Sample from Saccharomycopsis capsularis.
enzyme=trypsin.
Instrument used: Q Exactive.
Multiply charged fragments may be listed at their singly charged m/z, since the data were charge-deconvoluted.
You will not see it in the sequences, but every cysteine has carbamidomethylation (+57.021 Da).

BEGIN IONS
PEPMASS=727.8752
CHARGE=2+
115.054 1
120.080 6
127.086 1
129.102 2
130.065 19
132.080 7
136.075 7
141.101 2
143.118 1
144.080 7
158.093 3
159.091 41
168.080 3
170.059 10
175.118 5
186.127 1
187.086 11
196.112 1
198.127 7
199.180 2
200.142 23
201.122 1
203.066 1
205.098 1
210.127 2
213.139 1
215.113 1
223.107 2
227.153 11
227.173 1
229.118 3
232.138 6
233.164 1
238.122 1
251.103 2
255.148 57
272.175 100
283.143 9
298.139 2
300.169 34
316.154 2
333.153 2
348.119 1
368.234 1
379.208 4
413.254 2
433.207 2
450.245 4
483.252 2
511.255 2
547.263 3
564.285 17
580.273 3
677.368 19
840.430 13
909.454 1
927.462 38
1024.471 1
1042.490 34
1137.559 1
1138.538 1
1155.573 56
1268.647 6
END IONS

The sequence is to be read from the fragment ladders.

In neutral form, the 2+ precursor at m/z 727.8752 has a mass of 1453.736 Da.

y series, C-terminal end first, starting from the mass of water plus a proton (19.018):
y1 175.118: +156.100 = R
y2 232.138: +57.020 = G
y3 379.208: +147.070 = F
y4 450.245: +71.037 = A
y5 564.285: +114.040 = N
y6 677.368: +113.083 = L/I
y7 840.430: +163.062 = Y
y8 927.462: +87.032 = S
y9 1042.490: +115.028 = D
y10 1155.573: +113.083 = L/I
y11 1268.647: +113.074 = L/I
Going from the last y ion to the whole peptide (MH+): 186.10 = W

The b ions, taken from the N-terminus, build up from a proton (1.007):
b2 300.169: +299.162 = a mass that would fit L/I + W
b3 413.254: +113.085 = L/I

The peptide comes out as WLLDSYINAFGR, calculated mass 1453.735 Da. The steps do not tell L from I, so the letters chosen there are not shown by the ladders.

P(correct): 99%
Identified fragments:
a2 272.175
y10 1155.573
imm. W 159.091
y8 927.462
b2 300.169
y9 1042.490
y6 677.368
y5 564.285
y7 840.430
imm. Y 136.075
y11 1268.647
y2 232.138
imm. F 120.080
y1 175.118
y3 379.208
y4 450.245
int(LD) 229.118
y5-NH3 547.263
y1-NH3 158.093
int(SY-CO) 223.107
int(LL-CO) 199.180
b3 413.254
int(SY) 251.103
int(NAF) 333.153
y9-H2O 1024.471
int(DS) 203.066
y8-H2O 909.454
int(LL) 227.173
y10-H2O 1137.559
int(FG) 205.098
y10-NH3 1138.538
int(LD-CO) 201.122
y2-NH3 215.113